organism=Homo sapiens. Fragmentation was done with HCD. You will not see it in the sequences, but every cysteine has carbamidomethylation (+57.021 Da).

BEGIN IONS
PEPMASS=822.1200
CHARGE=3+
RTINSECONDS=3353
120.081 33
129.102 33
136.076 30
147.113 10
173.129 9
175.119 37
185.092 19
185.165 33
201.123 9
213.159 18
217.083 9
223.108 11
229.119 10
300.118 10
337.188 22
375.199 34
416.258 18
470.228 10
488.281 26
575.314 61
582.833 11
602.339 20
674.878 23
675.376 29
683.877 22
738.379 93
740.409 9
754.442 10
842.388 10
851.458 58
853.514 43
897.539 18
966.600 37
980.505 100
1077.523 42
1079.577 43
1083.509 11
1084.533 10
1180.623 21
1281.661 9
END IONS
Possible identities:
#1 VKGKNVDLISETTVELYSLAER - 0.90
Modified residues: none; Elemental formula: C108H182N28O37; Intensity explained: 52%; Source protein: Protein kinase C theta type (PRKCQ, Q04759); Taxon: Homo sapiens; Observed mass: 2463.338 Da; Stretches of unproven order: V1-E11, A20-E21
Fragment matches: imm(Y) (136.076); internal-IS-28 (173.129); y1 (175.119); internal-IS (201.123); internal-SE (217.083); internal-DL (229.119); y3 (375.199); y4 (488.281); y5 (575.314); y6 (738.379); y7 (851.458); y8 (980.505); y9 (1079.577); y10 (1180.623); y11 (1281.661)